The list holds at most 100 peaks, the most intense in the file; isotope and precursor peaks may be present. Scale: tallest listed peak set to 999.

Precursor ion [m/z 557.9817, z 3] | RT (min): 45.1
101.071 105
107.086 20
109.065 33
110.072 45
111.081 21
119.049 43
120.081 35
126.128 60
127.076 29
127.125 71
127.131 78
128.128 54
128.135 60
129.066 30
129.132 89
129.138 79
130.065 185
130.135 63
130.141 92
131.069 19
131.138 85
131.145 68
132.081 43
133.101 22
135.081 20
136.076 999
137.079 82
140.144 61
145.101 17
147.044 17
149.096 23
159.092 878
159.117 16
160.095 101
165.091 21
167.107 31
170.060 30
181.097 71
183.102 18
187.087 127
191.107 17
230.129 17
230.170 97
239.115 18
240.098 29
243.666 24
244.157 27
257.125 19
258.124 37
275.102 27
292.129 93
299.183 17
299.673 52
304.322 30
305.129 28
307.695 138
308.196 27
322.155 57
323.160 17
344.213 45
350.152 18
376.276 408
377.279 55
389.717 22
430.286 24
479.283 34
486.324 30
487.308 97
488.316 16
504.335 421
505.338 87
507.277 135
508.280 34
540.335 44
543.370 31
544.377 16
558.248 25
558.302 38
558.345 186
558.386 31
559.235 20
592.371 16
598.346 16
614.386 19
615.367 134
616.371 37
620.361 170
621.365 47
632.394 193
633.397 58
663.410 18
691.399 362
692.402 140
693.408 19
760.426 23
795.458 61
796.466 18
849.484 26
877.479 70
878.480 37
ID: (tmt)-NYLAWYQQK(tmt) [0.99]
PTMs: a TMT 6/10/11-plex tag on the N-terminus and a TMT 6/10/11-plex tag on K9; Monoisotopic mass: 1670.9186 Da; Mass error: +2.8 ppm; Bond coverage: 8 of 8; Precursor neutral mass: 1670.923 Da
Matched peaks: 101.07 Imm-Q; 126.13 reporter ion; 127.13 reporter ion; 127.13 reporter ion; 128.13 reporter ion; 128.14 reporter ion; 129.13 reporter ion; 129.14 reporter ion; 130.14 reporter ion; 130.14 reporter ion; 131.14 reporter ion; 131.15 reporter ion; 136.08 Imm-Y; 137.08 Imm-Y iso1; 159.09 Imm-W; 160.10 Imm-W iso1; 230.13 int(AW-CO); 230.17 whole tag; 244.16 y2-NH3^2+; 257.13 int(QQ); 258.12 int(AW); 292.13 int(YQ); 322.16 int(WY-CO); 323.16 int(WY-CO) iso1; 344.21 b1; 350.15 int(WY); 376.28 y1; 377.28 y1 iso1; 389.72 y4-NH3^2+; 479.28 a2; 486.32 y2-H2O; 487.31 y2-NH3; 488.32 y2-NH3 iso1; 504.34 y2; 505.34 y2 iso1; 507.28 b2; 508.28 b2 iso1; 592.37 a3; 614.39 y3-H2O; 615.37 y3-NH3; 616.37 y3-NH3 iso1; 620.36 b3; 621.37 b3 iso1; 632.39 y3; 633.40 y3 iso1; 691.40 b4; 692.40 b4 iso1; 693.41 b4 iso2; 795.46 y4; 796.47 y4 iso1; 849.48 a5; 877.48 b5; 878.48 b5 iso1

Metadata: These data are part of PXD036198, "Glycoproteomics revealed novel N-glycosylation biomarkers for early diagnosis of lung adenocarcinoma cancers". The sample analysed here came from Homo sapiens. The study asked whether plasma protein N-glycosylation sites can serve as biomarkers for early diagnosis of lung adenocarcinoma. Plasma from stage I lung adenocarcinoma patients and healthy controls was TMT-labelled, enriched for N-glycopeptides and analysed by LC-MS/MS. Only a few fraction runs of one multiplexed set are deposited here. The sample: material: blood plasma; extract: HILIC-enriched N-glycopeptides, deglycosylated with PNGase F; mixed groups: stage I lung adenocarcinoma and healthy controls. The proteins had been digested by trypsin. Instrument: Q Exactive HF (fragmentation by HCD).